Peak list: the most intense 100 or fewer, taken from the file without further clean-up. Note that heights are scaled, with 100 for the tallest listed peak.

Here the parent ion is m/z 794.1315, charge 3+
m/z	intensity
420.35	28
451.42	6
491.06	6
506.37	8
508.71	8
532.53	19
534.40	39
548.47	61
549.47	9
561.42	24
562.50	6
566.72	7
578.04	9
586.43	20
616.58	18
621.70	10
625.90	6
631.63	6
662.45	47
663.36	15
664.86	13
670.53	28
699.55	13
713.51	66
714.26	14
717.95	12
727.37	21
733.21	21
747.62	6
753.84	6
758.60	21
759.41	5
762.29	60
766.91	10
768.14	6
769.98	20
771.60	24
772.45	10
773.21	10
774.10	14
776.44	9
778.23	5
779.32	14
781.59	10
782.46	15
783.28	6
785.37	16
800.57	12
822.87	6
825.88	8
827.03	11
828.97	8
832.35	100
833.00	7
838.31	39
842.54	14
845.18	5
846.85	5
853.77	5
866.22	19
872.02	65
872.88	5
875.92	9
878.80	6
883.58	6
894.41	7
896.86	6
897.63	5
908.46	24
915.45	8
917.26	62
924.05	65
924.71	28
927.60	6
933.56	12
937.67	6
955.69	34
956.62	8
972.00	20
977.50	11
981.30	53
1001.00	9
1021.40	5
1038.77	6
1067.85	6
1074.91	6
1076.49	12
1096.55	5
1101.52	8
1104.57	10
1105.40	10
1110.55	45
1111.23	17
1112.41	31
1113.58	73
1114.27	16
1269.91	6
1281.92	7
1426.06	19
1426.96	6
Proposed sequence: (tmtpro)-DNPPNIPSSSSK(tmtpro)PK(tmtpro) (prob. 0.99)
Elemental formula: C86[13C]21H177N21[15N]6O32; Monoisotopic mass: 2379.3580 Da; Error: +6.2 ppm; Intensity explained: 34%; From protein: Mitochondrial inner membrane protein OXA1L (OXA1L, Q15070); Protein positions: 412-425; Protein's organism: Homo sapiens; Precursor neutral mass: 2379.373 Da
Fragment matches: b1 = 420.35; y1 = 451.42; y3++ = 491.06; a2 = 506.37; b2 = 534.40; y2 = 548.47; y2 isotope = 549.47; b8-H2O++ = 561.42; y12+++ = 616.58; y6++ = 621.70; b3 = 631.63; y7++ = 664.86; y8++ = 713.51; y9++ = 769.98; y10++ = 827.03; b5 = 842.54; y11++ = 875.92; b12++ = 917.26; y12++ = 924.05; b6-H2O = 937.67; b6 = 955.69; b6 isotope = 956.62; y13++ = 981.30; y4 = 1067.85; y8 = 1426.06; y8 isotope = 1426.96

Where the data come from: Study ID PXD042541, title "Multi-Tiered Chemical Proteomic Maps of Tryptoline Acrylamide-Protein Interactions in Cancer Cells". Organism(s): Homo sapiens. The sample: strain: Ramos; material: cells. The proteins had been digested by trypsin. These are CID spectra. Fragments were measured at unit resolution, so match them within 0.5 m/z.